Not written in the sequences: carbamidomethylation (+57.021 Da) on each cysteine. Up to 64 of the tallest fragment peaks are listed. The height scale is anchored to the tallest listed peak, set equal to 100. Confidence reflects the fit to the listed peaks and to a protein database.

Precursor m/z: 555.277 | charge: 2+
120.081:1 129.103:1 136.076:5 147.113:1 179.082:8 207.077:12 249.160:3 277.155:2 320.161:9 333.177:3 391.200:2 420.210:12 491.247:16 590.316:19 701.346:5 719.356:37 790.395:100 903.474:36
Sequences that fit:
#1 (carb)-YLAEVASGEK (good)
PTMs: carbamylation on the N-terminus | Monoisotopic mass: 1108.5401 Da | Share of listed intensity explained: 98% | Backbone bonds with an ion: 8 of 9 | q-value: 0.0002 | Neutral mass: 1108.539 Da | Order taken from the database: G8-E9
Explained peaks: 129.103 y1-H2O+, 136.076 imm. Y, 147.113 y1+, 179.082 a1+, 207.077 b1+, 320.161 b2+, 333.177 y3+, 391.200 b3+, 420.210 y4+, 491.247 y5+, 590.316 y6+, 701.346 y7-H2O+, 719.356 y7+, 790.395 y8+, 903.474 y9+

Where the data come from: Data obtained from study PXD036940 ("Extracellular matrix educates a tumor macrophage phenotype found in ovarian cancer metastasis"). The sample originates from Homo sapiens. The study asks whether the tumor extracellular matrix directly educates tumor-associated macrophage phenotypes in ovarian cancer omental metastasis. Patient metastatic tissues were decellularized, and their ECM composition was profiled by ECM-focused proteomics; these profiles were grouped into ECM composition groups and related to disease score and immune cell counts. Monocytes were then cultured on the decellularized tissues. Experimental condition: clinical group: ovarian cancer metastasis; extract: ECM enrichment, urea solubilization, trypsin digest. The peptides come from proteins digested with trypsin. Acquisition was done on Q Exactive.